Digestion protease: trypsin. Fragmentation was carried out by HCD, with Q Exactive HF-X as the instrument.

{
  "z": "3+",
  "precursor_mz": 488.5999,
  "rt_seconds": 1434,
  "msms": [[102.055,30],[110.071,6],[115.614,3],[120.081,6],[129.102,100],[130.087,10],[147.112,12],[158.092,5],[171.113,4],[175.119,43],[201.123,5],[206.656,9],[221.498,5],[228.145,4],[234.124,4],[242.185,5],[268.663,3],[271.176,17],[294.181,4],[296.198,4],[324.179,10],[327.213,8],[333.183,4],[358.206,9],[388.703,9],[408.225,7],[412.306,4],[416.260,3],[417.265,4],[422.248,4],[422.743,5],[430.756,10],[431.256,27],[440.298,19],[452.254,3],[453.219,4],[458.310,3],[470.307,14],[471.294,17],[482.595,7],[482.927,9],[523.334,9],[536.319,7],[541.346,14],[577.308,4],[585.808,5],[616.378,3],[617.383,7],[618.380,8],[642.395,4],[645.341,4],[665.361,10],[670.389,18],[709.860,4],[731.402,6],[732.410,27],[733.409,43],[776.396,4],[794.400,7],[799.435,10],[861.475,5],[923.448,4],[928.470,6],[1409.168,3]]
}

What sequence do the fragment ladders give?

Converting the precursor at m/z 488.5999 (3+) to neutral mass gives 1462.778 Da.

Beginning at water plus a proton (19.018), read the y ions from the C-terminus:
y1 147.112: +128.094 = K
y2 294.181: +147.069 = F
y3 408.225: +114.044 = N
y4 536.319: +128.094 = K
y5 665.361: +129.042 = E
y6 794.400: +129.039 = E
y7 923.448: +129.048 = E
Going from the last y ion to the whole peptide (MH+): 540.34 = a stretch of undetermined residues

The b-ion series, read from the N-terminus, with a start of 1.007 (one proton):
b2 228.145: +227.138 = tentatively A + R, or L/I + N, or Q + V, order unknown
b3 327.213: +99.068 = V
b4 440.298: +113.085 = L/I
b5 541.346: +101.048 = T
b6 670.389: +129.043 = E
b7 799.435: +129.046 = E
b8 928.470: +129.035 = E

So far the sequence reads [227.138]VLTEEEKNFK, with masses in place of the unread parts. L is written for L/I.

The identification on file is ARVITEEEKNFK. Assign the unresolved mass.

Gap 227.138 -> AR (227.138)
Calculated mass 1462.778 Da; observed 1462.778 Da.

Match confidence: secure, 99%
Annotated peaks: 102.055 (imm E), 120.081 (imm F), 129.102 (y1-H2O), 130.087 (y1-NH3), 147.112 (y1), 228.145 (b2), 268.663 (y4^2), 271.176 (b5^2), 294.181 (y2), 324.179 (y5-H2O^2), 327.213 (b3), 333.183 (y5^2), 388.703 (y6-H2O^2), 408.225 (y3), 440.298 (b4), 453.219 (y7-H2O^2), 470.307 (int(RVIT)), 482.595 (precursor-H2O^3), 482.927 (precursor-NH3^3), 523.334 (b5-H2O), 536.319 (y4), 541.346 (b5), 585.808 (b10^2), 642.395 (a6), 665.361 (y5), 670.389 (b6), 776.396 (y6-H2O), 794.400 (y6), 799.435 (b7), 923.448 (y7), 928.470 (b8)